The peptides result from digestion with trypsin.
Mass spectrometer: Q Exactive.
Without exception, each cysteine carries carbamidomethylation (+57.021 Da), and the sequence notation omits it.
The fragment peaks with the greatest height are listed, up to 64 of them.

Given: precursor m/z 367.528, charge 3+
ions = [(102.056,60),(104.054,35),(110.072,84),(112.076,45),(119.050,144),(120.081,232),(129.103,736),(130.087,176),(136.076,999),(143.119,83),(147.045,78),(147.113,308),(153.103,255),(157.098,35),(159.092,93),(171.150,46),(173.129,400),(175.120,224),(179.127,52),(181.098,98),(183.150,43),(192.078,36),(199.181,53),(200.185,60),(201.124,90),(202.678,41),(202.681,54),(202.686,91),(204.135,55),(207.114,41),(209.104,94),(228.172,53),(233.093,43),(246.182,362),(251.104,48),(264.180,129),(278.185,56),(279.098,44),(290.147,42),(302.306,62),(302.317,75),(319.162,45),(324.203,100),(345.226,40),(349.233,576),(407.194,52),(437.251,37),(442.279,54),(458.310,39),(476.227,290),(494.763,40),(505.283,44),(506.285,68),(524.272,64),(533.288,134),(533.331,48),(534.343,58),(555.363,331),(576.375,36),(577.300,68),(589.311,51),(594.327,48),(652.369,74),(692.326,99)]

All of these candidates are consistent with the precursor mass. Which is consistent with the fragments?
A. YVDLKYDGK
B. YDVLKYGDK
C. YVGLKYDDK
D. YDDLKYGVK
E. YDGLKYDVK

Option E, YDGLKYDVK. How many b and y ions match? 3 for A, 3 for B, 1 for C, 3 for D and 6 for E.

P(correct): 0.99
Fragment assignments: 129.103 y1-H2O, 130.087 y1-NH3, 136.076 imm(Y), 147.113 y1, 228.172 y2-H2O, 246.182 y2, 251.104 a2, 279.098 b2, 407.194 internal-KYD, 524.272 y4, 577.300 b5, 652.369 y5